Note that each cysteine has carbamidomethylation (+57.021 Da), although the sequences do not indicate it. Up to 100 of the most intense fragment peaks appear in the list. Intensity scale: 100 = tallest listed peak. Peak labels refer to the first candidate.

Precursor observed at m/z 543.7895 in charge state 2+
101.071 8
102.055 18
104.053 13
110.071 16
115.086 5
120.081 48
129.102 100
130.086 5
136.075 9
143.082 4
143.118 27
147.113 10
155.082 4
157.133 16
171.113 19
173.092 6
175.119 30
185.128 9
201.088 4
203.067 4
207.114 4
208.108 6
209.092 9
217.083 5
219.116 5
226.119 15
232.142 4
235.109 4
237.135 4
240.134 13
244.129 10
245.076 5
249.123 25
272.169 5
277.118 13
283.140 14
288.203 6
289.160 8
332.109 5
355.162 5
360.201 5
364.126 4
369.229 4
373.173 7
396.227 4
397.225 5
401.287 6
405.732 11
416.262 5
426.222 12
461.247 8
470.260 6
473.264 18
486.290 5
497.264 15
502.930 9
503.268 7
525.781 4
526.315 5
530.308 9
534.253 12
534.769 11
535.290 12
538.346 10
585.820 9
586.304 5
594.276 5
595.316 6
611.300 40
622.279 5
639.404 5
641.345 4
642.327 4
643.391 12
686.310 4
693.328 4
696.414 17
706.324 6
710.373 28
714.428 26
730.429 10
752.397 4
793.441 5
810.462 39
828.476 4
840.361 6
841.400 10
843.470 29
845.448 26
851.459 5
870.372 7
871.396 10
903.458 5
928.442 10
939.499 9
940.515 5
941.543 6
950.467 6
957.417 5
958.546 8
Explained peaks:
102.06 → E immonium
110.07 → H immonium
120.08 → F immonium
175.12 → y1
249.12 → a2
277.12 → b2
288.20 → y2
401.29 → y3
405.73 → y7++
461.25 → y8-H2O++
538.35 → y4
696.41 → y6
810.46 → y7
939.50 → y8
Best candidate: FENGTHILR (almost certain, 99%)
PTMs: none
Molecular formula: C48H75N15O14
Monoisotopic mass: 1085.5618 Da
Precursor mass error: +2.4 ppm
Bonds covered: 7 of 8
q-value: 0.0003
Observed mass: 1085.564 Da
Residues whose order the peaks leave open: G4-T5
Apparently also in the isolation window: VAEKPGQLSSDESMVNAHNR (4+, m/z 543.01): b2 171.11, y2 289.16, y3 426.22, y5 611.30, y6 710.37, y8 928.44

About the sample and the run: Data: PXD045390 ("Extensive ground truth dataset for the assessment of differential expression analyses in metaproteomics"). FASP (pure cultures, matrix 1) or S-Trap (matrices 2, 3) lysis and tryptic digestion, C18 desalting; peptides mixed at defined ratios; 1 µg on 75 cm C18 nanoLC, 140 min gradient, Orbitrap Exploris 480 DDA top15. The peptides come from proteins digested with trypsin. The fragmentation method was HCD, and the measurements were made on Orbitrap Exploris 480.